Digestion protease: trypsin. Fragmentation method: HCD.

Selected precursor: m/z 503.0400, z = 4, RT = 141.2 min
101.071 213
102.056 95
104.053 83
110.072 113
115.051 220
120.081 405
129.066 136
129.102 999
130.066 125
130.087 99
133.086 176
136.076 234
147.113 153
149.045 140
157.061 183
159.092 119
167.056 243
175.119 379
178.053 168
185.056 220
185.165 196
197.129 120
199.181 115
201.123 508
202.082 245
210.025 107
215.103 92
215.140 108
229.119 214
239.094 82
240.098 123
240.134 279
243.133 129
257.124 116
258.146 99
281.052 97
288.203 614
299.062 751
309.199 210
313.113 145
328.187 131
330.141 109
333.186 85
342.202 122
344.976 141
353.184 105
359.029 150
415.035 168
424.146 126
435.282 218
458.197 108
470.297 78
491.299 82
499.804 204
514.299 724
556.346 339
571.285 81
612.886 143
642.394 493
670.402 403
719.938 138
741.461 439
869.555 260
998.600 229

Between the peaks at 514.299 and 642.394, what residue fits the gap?
A residue mass of 128.095, that of lysine (K), matches the observed gap of 128.095.

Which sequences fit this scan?
SNQQLVDIIEKVKPEIR (secure, 99%)

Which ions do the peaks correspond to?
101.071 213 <imm Q>
102.056 95 <imm E>
104.053 83 <?>
110.072 113 <?>
115.051 220 <?>
120.081 405 <?>
129.066 136 <?>
129.102 999 <?>
130.066 125 <?>
130.087 99 <?>
133.086 176 <?>
136.076 234 <?>
147.113 153 <?>
149.045 140 <?>
157.061 183 <?>
159.092 119 <?>
167.056 243 <?>
175.119 379 <y1>
178.053 168 <?>
185.056 220 <b2-NH3>
185.165 196 <?>
197.129 120 <?>
199.181 115 <?>
201.123 508 <?>
202.082 245 <b2>
210.025 107 <?>
215.103 92 <?>
215.140 108 <?>
229.119 214 <?>
239.094 82 <?>
240.098 123 <?>
240.134 279 <?>
243.133 129 <?>
257.124 116 <?>
258.146 99 <?>
281.052 97 <?>
288.203 614 <y2>
299.062 751 <?>
309.199 210 <?>
313.113 145 <b3-NH3>
328.187 131 <LVD internal>
330.141 109 <b3>
333.186 85 <?>
342.202 122 <DII internal>
344.976 141 <?>
353.184 105 <?>
359.029 150 <?>
415.035 168 <?>
424.146 126 <?>
435.282 218 <y7^2>
458.197 108 <b4>
470.297 78 <IEKV internal>
491.299 82 <?>
499.804 204 <y8^2>
514.299 724 <y4>
556.346 339 <y9^2>
571.285 81 <b5>
612.886 143 <y10^2>
642.394 493 <y5>
670.402 403 <y11^2>
719.938 138 <y12^2>
741.461 439 <y6>
869.555 260 <y7>
998.600 229 <y8>

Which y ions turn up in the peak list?
y1, y2, y4, y5, y6, y7, y8, y9, y10, y11 and y12.

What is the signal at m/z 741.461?
The peak at m/z 741.461 is y6: the last 6 residues (VKPEIR), charge 1+.

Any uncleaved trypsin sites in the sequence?
Missed cleavage count: 1; located after K11.